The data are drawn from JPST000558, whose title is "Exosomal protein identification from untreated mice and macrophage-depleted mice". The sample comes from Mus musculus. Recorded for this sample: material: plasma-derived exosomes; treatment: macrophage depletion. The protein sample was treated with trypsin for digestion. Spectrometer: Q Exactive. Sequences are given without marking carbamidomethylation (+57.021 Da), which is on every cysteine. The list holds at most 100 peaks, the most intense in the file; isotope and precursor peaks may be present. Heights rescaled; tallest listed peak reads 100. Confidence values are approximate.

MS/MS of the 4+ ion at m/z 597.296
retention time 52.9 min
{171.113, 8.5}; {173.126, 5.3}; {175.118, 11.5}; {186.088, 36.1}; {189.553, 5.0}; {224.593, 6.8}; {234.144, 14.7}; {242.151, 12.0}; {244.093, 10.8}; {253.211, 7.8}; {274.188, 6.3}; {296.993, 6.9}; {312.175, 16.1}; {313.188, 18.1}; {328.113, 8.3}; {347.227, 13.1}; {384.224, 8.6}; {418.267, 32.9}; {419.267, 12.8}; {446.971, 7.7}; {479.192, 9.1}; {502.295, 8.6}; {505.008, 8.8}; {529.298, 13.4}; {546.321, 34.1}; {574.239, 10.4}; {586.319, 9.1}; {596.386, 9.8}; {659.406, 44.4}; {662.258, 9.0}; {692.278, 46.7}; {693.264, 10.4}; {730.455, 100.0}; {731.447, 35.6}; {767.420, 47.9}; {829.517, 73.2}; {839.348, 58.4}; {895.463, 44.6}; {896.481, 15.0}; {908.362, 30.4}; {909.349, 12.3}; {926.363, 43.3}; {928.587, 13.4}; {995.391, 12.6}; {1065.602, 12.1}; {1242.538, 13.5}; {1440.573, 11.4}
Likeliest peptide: [-17.0265]-QQNSHGGFSSTQDTVVALQALSK
Probability: 99%
Also possible: -
Elemental formula: C101H160N30O37
Monoisotopic mass: 2385.1561 Da
Intensity explained: 65%
Cleavages seen: 12 of 22
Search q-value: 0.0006
Species: Mus musculus
Precursor neutral mass: 2385.155 Da
What each peak is:
int(VA)	171.11
y2	234.14
int(LQ)	242.15
int(QD)	244.09
int(ALQ)	313.19
y3	347.23
int(ALQA)	384.22
y4	418.27
y4 isotope	419.27
y5-17	529.30
y5	546.32
y6	659.41
b7	692.28
y7	730.46
y8	829.52
b8	839.35
b9-18	908.36
b9-17	909.35
b9	926.36
y9	928.59
b10-18	995.39
b12	1242.54
b14-18	1440.57